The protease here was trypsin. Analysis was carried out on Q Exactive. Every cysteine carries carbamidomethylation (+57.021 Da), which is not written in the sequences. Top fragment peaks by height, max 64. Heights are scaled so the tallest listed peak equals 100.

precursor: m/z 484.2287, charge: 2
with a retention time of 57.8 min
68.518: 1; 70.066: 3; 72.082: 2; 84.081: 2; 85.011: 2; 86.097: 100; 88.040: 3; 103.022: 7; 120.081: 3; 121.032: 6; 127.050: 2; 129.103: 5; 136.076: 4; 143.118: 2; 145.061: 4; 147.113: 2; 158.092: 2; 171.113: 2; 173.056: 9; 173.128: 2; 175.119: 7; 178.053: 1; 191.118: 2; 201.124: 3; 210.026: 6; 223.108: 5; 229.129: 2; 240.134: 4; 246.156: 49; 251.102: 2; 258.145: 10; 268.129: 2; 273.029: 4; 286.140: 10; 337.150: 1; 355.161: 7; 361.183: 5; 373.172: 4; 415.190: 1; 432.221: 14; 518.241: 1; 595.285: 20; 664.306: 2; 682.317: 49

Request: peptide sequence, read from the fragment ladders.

Since the precursor at m/z 484.2287 has charge 2+, its neutral mass is 966.443 Da.

y series, C-terminal end first, starting from the mass of water plus a proton (19.018):
y1 175.119: +156.101 = R
y2 246.156: +71.037 = A
y3 361.183: +115.027 = D
y4 432.221: +71.038 = A
y5 595.285: +163.064 = Y
y6 682.317: +87.032 = S
Remainder from the last y ion to MH+: 285.13 = a gap that fits E + R, or V + W (order open)

With a proton (1.007) as the starting point, the b ladder from the N-terminus reads:
b2 173.056: +172.049 = a gap that fits D + G (order open)
b3 286.140: +113.084 = L/I
b4 373.172: +87.032 = S

Putting the steps together: [172.049 Da]LSYADAR. This is not a full sequence. L stands for leucine or isoleucine, which have the same mass.

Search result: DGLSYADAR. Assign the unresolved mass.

DG accounts for the 172.049 gap (calc. 172.048).
Total: 966.441 Da calculated, 966.443 Da from the precursor.

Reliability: 99%
Peak annotations:
ion	m/z
imm(L/I)	86.097
a1	88.040
imm(Y)	136.076
internal GL-CO	143.118
a2	145.061
y1-NH3	158.092
internal GL	171.113
b2	173.056
internal LS-CO	173.128
y1	175.119
internal LS	201.124
internal SY-CO	223.108
y2-NH3	229.129
y2	246.156
internal SY	251.102
a3	258.145
b3-H2O	268.129
b3	286.140
b4-H2O	355.161
y3	361.183
b4	373.172
y4-NH3	415.190
y4	432.221
y5	595.285
y6-H2O	664.306
y6	682.317